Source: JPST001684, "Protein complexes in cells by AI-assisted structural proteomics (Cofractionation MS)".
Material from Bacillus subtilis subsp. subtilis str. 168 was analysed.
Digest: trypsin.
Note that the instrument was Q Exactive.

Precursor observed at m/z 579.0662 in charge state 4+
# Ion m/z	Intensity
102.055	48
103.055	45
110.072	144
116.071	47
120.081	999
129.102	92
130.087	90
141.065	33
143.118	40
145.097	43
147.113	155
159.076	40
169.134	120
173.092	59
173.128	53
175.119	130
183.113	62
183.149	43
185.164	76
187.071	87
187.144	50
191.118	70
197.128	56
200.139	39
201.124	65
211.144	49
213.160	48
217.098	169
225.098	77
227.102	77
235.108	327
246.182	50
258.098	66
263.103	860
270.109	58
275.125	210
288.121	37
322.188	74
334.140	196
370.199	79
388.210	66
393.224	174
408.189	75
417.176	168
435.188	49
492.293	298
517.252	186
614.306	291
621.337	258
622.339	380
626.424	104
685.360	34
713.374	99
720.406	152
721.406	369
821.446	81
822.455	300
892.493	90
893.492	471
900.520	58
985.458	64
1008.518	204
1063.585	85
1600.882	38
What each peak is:
147.113: y_1 +K
246.182: y_2 +V
626.424: y_6
900.520: y_8 +E[Methyl]M
1063.585: y_9 +Y
1600.882: y_14
275.125: b_2 +HH
388.210: b_3 +I
517.252: b_4 +E
614.306: b_5 +P
713.374: b_6 +V
129.102: y_1-H2O
130.087: y_1-NH3
370.199: b_3-H2O
102.055: imm E
110.072: imm H
Sequence: HHIEPVVTISHYE[Methyl]MPLGLVK
Probability: 85%
Alternative assignments: nothing close
Explained intensity: 20%; Bond coverage: 10 of 19; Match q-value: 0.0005; Source protein: Aryl-phospho-beta-D-glucosidase BglH (bglH, P40740); Location: 119-138; Taxon: Bacillus subtilis; Observed mass: 2312.236 Da; Order not fixed by the main ion series: V7-H11, E13-M14, P15-L18